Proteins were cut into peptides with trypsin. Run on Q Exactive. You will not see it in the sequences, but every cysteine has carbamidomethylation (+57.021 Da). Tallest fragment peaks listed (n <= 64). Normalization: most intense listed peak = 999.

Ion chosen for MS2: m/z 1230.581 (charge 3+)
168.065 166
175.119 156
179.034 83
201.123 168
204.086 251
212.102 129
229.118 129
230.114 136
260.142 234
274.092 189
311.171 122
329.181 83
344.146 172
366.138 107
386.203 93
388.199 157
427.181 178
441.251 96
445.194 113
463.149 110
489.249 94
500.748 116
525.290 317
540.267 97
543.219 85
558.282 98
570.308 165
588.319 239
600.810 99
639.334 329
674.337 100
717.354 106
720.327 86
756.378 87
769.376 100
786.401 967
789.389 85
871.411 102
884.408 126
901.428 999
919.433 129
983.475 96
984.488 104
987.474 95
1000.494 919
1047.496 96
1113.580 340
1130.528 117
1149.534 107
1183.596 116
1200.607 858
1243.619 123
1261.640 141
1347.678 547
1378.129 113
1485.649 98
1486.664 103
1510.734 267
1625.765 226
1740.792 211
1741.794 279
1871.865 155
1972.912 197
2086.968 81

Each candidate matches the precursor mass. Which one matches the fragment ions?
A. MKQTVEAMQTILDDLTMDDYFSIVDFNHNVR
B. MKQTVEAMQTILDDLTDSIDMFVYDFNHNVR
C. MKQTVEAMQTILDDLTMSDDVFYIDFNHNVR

Answer: A, MKQTVEAMQTILDDLTMDDYFSIVDFNHNVR.

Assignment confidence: high
Ion assignments: y(1) at 175.119, internal TV at 201.123, internal QT-H2O at 212.102, internal VE at 229.118, internal QT at 230.114, b(2) at 260.142, internal QTV-H2O at 311.171, internal QTV at 329.181, internal LDD at 344.146, b(3) at 388.199, internal DDLT at 445.194, internal TMDD at 463.149, b(4) at 489.249, y(8)++ at 500.748, y(4) at 525.290, b(5)-H2O at 570.308, b(5) at 588.319, y(10)++ at 600.810, y(5) at 639.334, y(11)++ at 674.337, b(6) at 717.354, y(6)-NH3 at 769.376, y(6) at 786.401, y(7)-NH3 at 884.408, y(7) at 901.428, b(8) at 919.433, y(8)-NH3 at 983.475, y(8) at 1000.494, b(9) at 1047.496, y(9) at 1113.580, b(10)-H2O at 1130.528, y(10)-NH3 at 1183.596, y(10) at 1200.607, b(11)-H2O at 1243.619, b(11) at 1261.640, y(11) at 1347.678, y(12) at 1510.734, y(13) at 1625.765, y(14) at 1740.792, y(14) isotope at 1741.794, y(16) at 1972.912